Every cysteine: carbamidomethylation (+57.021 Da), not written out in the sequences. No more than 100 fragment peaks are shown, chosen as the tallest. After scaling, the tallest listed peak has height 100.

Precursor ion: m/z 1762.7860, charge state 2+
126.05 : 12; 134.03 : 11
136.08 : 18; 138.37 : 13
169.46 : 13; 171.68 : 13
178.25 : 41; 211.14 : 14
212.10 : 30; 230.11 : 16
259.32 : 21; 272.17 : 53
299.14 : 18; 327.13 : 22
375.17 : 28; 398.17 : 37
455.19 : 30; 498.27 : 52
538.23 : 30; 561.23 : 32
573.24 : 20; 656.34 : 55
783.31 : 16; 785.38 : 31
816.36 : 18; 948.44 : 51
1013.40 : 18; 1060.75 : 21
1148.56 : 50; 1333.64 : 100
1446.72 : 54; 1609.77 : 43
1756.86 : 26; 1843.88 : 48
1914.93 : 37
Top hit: YYQTYPNGEYAEMASFYIGQSLYEGTPEPR [near certain, 99%]
PTMs: none | Formula: C161H222N36O52S | Monoisotopic mass: 3523.5555 Da | Explained intensity: 80% | Residues whose order the peaks leave open: T4-P6, N7-M13, G19-Q20, S21-L22, G25-T26, P27-E28, P29-R30
Fragment ions: 272.17 (y2); 498.27 (y4); 656.34 (y6); 785.38 (y7); 948.44 (y8); 1148.56 (y10); 1333.64 (y12); 1446.72 (y13); 1609.77 (y14); 1756.86 (y15); 1843.88 (y16); 1914.93 (y17); 327.13 (b2); 455.19 (b3); 816.36 (b6); 538.23 (b4-H2O); 299.14 (a2); 212.10 (PN internal); 230.11 (QT internal); 375.17 (YPN internal); 398.17 (PNGE internal); 561.23 (PNGEY internal); 136.08 (imm Y)

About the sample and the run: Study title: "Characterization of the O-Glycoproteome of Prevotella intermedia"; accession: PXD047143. In terms of species, the sample is from Prevotella intermedia ATCC 25611 = DSM 20706. Conditions of this sample: strain: ATCC 25611. The digestion used trypsin. Spectra from Orbitrap Fusion Lumos.